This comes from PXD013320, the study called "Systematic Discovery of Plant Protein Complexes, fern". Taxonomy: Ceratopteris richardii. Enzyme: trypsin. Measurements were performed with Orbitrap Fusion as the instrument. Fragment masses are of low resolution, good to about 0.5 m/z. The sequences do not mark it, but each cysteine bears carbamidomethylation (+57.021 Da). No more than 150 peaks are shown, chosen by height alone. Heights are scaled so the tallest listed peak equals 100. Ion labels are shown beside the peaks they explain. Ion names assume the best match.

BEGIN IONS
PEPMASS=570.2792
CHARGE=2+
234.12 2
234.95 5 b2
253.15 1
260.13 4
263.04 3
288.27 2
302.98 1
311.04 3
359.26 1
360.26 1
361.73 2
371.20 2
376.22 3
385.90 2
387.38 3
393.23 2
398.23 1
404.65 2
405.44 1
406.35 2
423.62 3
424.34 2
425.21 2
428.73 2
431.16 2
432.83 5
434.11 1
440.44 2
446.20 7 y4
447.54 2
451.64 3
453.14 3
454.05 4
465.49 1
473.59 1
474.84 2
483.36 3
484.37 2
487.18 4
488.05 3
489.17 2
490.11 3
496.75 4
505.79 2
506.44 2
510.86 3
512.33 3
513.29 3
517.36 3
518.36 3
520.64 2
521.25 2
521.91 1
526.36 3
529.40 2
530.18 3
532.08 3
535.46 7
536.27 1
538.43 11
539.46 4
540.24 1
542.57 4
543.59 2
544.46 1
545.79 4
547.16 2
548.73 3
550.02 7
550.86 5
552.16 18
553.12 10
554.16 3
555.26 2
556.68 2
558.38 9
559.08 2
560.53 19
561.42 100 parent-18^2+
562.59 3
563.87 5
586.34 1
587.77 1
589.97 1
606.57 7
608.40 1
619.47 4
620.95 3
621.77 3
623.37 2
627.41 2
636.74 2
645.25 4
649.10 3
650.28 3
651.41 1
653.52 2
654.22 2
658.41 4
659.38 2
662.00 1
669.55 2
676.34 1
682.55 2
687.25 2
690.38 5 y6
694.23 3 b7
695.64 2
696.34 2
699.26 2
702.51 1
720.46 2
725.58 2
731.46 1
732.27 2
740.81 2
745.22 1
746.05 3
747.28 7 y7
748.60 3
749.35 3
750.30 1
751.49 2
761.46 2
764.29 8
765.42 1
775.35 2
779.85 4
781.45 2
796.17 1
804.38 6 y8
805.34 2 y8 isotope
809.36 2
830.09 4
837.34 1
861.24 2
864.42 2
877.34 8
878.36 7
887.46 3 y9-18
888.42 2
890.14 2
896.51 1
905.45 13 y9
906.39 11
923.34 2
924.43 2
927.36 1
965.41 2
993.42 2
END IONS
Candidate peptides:
- SM[Oxidation]TGGPFGTIR | confident
Mods: oxidation on M2; Theoretical neutral mass: 1138.5441 Da; Bond coverage: 5 of 10; Source protein: L-ascorbate peroxidase (KP509_32G016300, A0A8T2QRY4); Protein positions: 51-61; Organism: Ceratopteris richardii; Measured neutral mass: 1138.544 Da